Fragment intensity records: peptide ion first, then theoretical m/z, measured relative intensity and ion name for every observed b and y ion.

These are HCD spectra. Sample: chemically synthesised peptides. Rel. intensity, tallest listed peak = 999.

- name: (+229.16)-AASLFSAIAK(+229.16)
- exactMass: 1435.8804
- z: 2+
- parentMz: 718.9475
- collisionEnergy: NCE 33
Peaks
(301.207 250) (b1)
(372.244 240) (b2)
(376.276 270) (y1)
(447.313 370) (y2)
(459.276 240) (b3)
(560.397 170) (y3)
(572.361 310) (b4)
(631.434 140) (y4)
(718.466 999) (y5)
(806.461 160) (b6)
(865.534 250) (y6)
(877.498 180) (b7)
(978.619 100) (y7)
(990.582 190) (b8)
(1061.619 100) (b9)
(1065.651 140) (y8)
(1136.688 140) (y9)

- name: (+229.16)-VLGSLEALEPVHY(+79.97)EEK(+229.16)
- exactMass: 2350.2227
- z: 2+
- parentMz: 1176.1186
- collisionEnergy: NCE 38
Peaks
(329.239 999) (b1)
(376.276 569) (y1)
(442.323 519) (b2)
(499.344 320) (b3)
(505.318 330) (y2)
(586.376 579) (b4)
(634.361 300) (y3)
(699.460 410) (b5)
(737.927 60) (b12^2)
(762.371 40) (y10^2)
(828.503 829) (b6)
(859.442 50) (b13^2)
(877.391 340) (y4)
(899.540 799) (b7)
(923.963 30) (b14^2)
(955.461 30) (y14^2)
(988.484 20) (b15^2)
(1012.624 480) (b8)
(1014.450 450) (y5)
(1141.667 809) (b9)
(1210.571 759) (y7)
(1238.719 90) (b10)
(1337.788 140) (b11)
(1339.613 60) (y8)
(1452.697 70) (y9)
(1474.847 60) (b12)
(1523.734 100) (y10)
(1652.777 30) (y11)
(1909.915 40) (y14)

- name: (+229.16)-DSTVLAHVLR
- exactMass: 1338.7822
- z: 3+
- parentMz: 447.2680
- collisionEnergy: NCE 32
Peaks
(175.119 190) (y1)
(262.669 549) (y4^2)
(288.203 140) (y2)
(298.187 220) (y5^2)
(345.197 40) (b1)
(354.729 110) (y6^2)
(387.271 440) (y3)
(432.229 100) (b2)
(477.266 60) (b7^2)
(524.330 609) (y4)
(526.801 20) (b8^2)
(533.277 809) (b3)
(595.367 739) (y5)
(632.345 999) (b4)
(708.452 350) (y6)
(745.429 360) (b5)
(807.520 30) (y7)
(816.466 250) (b6)

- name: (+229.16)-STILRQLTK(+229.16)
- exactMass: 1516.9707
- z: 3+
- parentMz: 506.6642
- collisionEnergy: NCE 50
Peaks
(317.202 320) (b1)
(376.276 330) (y1)
(400.763 90) (b5^2)
(418.250 999) (b2)
(437.787 10) (y5^2)
(464.793 30) (b6^2)
(477.323 390) (y2)
(531.334 669) (b3)
(590.407 140) (y3)
(644.418 240) (b4)
(718.466 60) (y4)
(800.519 60) (b5)

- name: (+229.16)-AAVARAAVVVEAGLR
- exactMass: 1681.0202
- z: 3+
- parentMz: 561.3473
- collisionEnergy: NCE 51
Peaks
(175.119 999) (y1)
(288.203 60) (y2)
(301.207 250) (b1)
(345.224 320) (y3)
(349.729 140) (b5^2)
(372.244 579) (b2)
(416.262 450) (y4)
(420.766 110) (b7^2)
(470.301 270) (b8^2)
(471.313 979) (b3)
(519.835 260) (b9^2)
(542.350 230) (b4)
(545.304 140) (y5)
(569.369 140) (b10^2)
(633.890 130) (b11^2)
(644.373 170) (y6)
(743.441 130) (y7)
(754.462 60) (b14^2)
(842.509 60) (y8)
(913.547 80) (y9)
(939.594 40) (b8)
(984.584 70) (y10)

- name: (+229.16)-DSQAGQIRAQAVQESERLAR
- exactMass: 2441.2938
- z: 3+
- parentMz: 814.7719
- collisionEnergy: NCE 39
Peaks
(175.119 849) (y1)
(246.156 220) (y2)
(258.174 130) (y4^2)
(345.197 999) (b1)
(359.240 579) (y3)
(366.212 80) (y6^2)
(432.229 270) (b2)
(494.762 20) (y8^2)
(515.341 170) (y4)
(543.299 340) (b8^2)
(544.296 50) (y9^2)
(560.288 639) (b3)
(578.817 70) (b9^2)
(579.815 30) (y10^2)
(631.325 460) (b4)
(642.847 280) (b10^2)
(643.844 50) (y11^2)
(644.384 30) (y5)
(678.365 430) (b11^2)
(679.363 150) (y12^2)
(688.346 360) (b5)
(727.899 400) (b12^2)
(731.416 130) (y6)
(757.413 140) (y13^2)
(791.929 330) (b13^2)
(816.405 709) (b6)
(856.450 320) (b14^2)
(860.458 30) (y7)
(899.966 110) (b15^2)
(929.489 200) (b7)
(942.014 50) (y17^2)
(964.487 220) (b16^2)
(988.517 50) (y8)
(1049.559 160) (y19^2)
(1099.080 60) (b18^2)
(1134.598 260) (b19^2)
(1158.623 50) (y10)
(1357.718 30) (y12)
(1454.791 50) (b12)

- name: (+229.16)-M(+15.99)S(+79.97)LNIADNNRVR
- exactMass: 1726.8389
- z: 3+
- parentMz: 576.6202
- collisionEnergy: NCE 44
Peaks
(175.119 729) (y1)
(215.648 30) (y3^2)
(272.669 60) (y4^2)
(274.187 210) (y2)
(329.691 999) (y5^2)
(377.206 40) (b1)
(387.204 60) (y6^2)
(422.723 60) (y7^2)
(430.288 40) (y3)
(479.265 70) (y8^2)
(536.286 70) (y9^2)
(544.204 10) (b2)
(544.331 10) (y4)
(592.828 120) (y10^2)
(658.374 120) (y5)
(771.331 40) (b4)
(773.401 50) (y6)
(844.438 70) (y7)

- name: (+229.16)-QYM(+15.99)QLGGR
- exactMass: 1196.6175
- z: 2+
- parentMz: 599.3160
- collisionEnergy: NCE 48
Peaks
(175.119 460) (y1)
(232.140 80) (y2)
(289.162 160) (y3)
(339.174 10) (y6^2)
(358.229 999) (b1)
(402.246 140) (y4)
(521.292 490) (b2)
(530.305 110) (y5)
(668.328 40) (b3)
(796.386 20) (b4)

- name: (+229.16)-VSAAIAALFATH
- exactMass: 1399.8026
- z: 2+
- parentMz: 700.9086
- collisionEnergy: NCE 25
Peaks
(156.077 999) (y1)
(257.124 569) (y2)
(328.162 290) (y3)
(329.239 90) (b1)
(416.271 30) (b2)
(475.230 190) (y4)
(487.308 30) (b3)
(558.345 60) (b4)
(588.314 80) (y5)
(659.351 50) (y6)
(671.429 130) (b5)
(730.388 40) (y7)
(742.466 140) (b6)
(813.503 290) (b7)
(843.472 20) (y8)
(914.509 20) (y9)
(926.587 320) (b8)
(1072.579 50) (y11)
(1073.656 210) (b9)
(1144.693 310) (b10)
(1245.740 330) (b11)

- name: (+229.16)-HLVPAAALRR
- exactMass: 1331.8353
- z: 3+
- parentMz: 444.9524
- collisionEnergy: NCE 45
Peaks
(175.119 529) (y1)
(184.118 90) (b1^2)
(240.660 10) (b2^2)
(258.174 10) (y4^2)
(293.693 20) (y5^2)
(331.220 20) (y2)
(367.229 999) (b1)
(377.738 80) (y7^2)
(427.272 40) (y8^2)
(444.304 20) (y3)
(480.313 360) (b2)
(515.341 10) (y4)
(579.382 100) (b3)
(586.378 30) (y5)
(657.415 30) (y6)
(676.434 10) (b4)
(754.468 60) (y7)
(853.537 10) (y8)

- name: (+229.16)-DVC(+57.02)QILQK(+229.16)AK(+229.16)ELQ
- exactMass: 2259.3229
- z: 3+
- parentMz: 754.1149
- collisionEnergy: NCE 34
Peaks
(147.076 250) (y1)
(345.197 999) (b1)
(444.266 333) (b2)
(587.882 250) (y6^2)
(604.296 375) (b3)
(651.911 479) (y7^2)
(708.453 395) (y8^2)
(722.423 811) (b8^2)
(732.355 874) (b4)
(746.461 437) (y4)
(757.942 333) (b9^2)
(764.995 271) (y9^2)
(817.498 562) (y5)
(829.024 208) (y10^2)
(845.439 729) (b5)
(909.040 416) (y11^2)
(958.574 625) (y12^2)
(1086.582 208) (b7)
(1174.756 208) (y6)
(1302.815 167) (y7)